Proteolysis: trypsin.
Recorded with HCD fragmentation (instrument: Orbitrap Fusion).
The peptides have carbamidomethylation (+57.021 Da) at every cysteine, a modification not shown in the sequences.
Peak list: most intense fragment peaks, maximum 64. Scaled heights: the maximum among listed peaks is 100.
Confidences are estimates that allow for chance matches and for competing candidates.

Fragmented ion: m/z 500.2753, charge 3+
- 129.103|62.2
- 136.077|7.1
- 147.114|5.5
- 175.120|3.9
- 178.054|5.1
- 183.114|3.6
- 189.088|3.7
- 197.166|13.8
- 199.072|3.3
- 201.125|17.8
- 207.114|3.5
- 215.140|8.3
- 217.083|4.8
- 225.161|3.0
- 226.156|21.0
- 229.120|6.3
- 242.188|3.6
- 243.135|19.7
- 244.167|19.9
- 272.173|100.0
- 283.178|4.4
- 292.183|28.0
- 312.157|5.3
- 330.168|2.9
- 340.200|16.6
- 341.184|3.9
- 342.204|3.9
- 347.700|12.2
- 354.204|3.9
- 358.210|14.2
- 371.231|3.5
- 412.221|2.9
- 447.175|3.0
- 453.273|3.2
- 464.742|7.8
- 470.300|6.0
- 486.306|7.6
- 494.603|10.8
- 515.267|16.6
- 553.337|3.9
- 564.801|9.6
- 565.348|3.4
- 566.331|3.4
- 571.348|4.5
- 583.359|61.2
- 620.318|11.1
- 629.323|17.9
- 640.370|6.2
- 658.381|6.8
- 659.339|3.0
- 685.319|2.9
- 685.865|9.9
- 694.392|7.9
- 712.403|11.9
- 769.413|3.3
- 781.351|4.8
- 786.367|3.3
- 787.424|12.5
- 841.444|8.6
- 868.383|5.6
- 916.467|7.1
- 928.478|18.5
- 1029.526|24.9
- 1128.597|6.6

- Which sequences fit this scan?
  KIEVTSEEPKNPK
Confidence in the match: 0.99

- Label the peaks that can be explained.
  129.103	y(1)-H2O
583.359	y(5)
292.183	y(5)++
1029.526	y(9)
226.156	y(2)-H2O
244.167	y(2)
243.135	internal IE
928.478	y(8)
629.323	y(11)++
201.125	internal VT
515.267	y(9)++
340.200	y(3)-H2O
358.210	y(3)
787.424	b(7)
347.700	y(6)-H2O++
712.403	y(6)
620.318	y(11)-H2O++
494.603	parent-NH3+++
685.865	y(12)++
564.801	y(10)++
841.444	y(7)
215.140	internal IE-CO
694.392	y(6)-H2O
464.742	y(8)++
486.306	y(4)
916.467	b(8)
658.381	b(6)
1128.597	y(10)
229.120	internal EV
640.370	b(6)-H2O
470.300	b(4)
147.114	y(1)
312.157	internal EVT-H2O
217.083	internal SE
571.348	b(5)
341.184	y(3)-NH3
553.337	b(5)-H2O
342.204	internal IEV
354.204	b(3)-NH3
189.088	internal TS
242.188	b(2)
183.114	internal VT-H2O
371.231	b(3)
566.331	y(5)-NH3
199.072	internal SE-H2O
769.413	b(7)-H2O
453.273	b(4)-NH3
447.175	internal TSEE
225.161	b(2)-NH3
330.168	internal EVT
412.221	y(7)-H2O++

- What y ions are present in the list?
  y1, y2, y3, y4, y5, y6, y7, y8, y9, y10, y11 and y12.